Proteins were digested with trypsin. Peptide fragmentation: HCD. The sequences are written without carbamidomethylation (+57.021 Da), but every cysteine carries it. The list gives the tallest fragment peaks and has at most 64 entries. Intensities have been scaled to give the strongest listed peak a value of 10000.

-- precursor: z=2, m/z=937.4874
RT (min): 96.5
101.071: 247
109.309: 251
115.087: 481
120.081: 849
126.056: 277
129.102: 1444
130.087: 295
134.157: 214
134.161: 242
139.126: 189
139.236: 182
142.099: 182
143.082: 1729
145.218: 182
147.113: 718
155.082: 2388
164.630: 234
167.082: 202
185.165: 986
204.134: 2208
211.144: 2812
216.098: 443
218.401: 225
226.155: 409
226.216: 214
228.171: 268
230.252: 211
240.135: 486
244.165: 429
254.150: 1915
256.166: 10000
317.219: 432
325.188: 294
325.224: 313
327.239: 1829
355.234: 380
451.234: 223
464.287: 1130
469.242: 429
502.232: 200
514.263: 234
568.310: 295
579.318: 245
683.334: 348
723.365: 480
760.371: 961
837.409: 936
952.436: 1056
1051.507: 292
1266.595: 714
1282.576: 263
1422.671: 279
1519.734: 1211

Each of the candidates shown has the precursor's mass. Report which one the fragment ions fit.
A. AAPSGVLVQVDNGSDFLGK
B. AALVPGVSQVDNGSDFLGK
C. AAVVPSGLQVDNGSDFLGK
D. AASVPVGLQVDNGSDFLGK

AALVPGVSQVDNGSDFLGK (B). Per candidate, the matched b and y ions number 11 for A, 16 for B, 10 for C and 10 for D.

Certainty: confident, 99%
What each peak is: 101.071 is immonium Q, 115.087 is a2, 120.081 is immonium F, 129.102 is y1-H2O, 130.087 is y1-NH3, 143.082 is b2, 147.113 is y1, 155.082 is internal PG, 204.134 is y2, 216.098 is internal SQ, 228.171 is a3, 254.150 is internal VPG, 256.166 is b3, 317.219 is y3, 327.239 is a4, 355.234 is b4, 464.287 is y4, 469.242 is internal PGVSQ, 568.310 is internal PGVSQV, 579.318 is y5, 683.334 is y13²⁺, 723.365 is y7, 760.371 is y15²⁺, 837.409 is y8, 952.436 is y9, 1051.507 is y10, 1266.595 is y12, 1519.734 is y15